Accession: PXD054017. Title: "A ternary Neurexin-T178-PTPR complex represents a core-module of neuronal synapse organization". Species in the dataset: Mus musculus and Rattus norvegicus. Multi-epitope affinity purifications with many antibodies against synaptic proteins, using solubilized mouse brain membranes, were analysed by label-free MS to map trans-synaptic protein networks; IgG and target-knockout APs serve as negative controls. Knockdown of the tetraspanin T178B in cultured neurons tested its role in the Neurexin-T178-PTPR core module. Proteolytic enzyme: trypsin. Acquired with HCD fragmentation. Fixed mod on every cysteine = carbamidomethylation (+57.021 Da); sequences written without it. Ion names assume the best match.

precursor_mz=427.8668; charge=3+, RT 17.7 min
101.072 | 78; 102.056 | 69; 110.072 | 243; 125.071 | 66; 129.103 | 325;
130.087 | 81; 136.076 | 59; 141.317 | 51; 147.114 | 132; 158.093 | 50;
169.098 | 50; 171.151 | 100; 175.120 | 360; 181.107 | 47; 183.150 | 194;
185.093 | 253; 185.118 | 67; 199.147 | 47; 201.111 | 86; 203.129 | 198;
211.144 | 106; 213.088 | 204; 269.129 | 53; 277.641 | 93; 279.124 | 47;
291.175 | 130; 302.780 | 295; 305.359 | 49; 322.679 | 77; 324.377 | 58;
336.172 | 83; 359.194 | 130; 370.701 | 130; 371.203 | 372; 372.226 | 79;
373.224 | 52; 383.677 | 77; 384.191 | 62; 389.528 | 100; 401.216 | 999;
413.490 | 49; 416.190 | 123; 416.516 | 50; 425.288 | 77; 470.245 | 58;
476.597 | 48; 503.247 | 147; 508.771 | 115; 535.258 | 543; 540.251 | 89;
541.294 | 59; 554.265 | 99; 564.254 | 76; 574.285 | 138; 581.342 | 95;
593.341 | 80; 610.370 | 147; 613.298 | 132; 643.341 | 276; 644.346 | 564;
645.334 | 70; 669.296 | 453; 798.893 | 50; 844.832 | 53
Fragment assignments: 175.120: y1, 401.216: y3, 201.111: y3^2+, 613.298: y5, 535.258: y10^2+, 389.528: y11^3+, 213.088: b2, 540.251: b6, 669.296: b7, 383.677: b8^2+, 158.093: y1-NH3, 384.191: y3-NH3, 185.093: a2, 102.056: imm. E
Proposed peptide: DPGGRGEPDPER (confident)
Matched intensity: 37%
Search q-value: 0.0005
Order taken from the database: G3-G6, P10-E11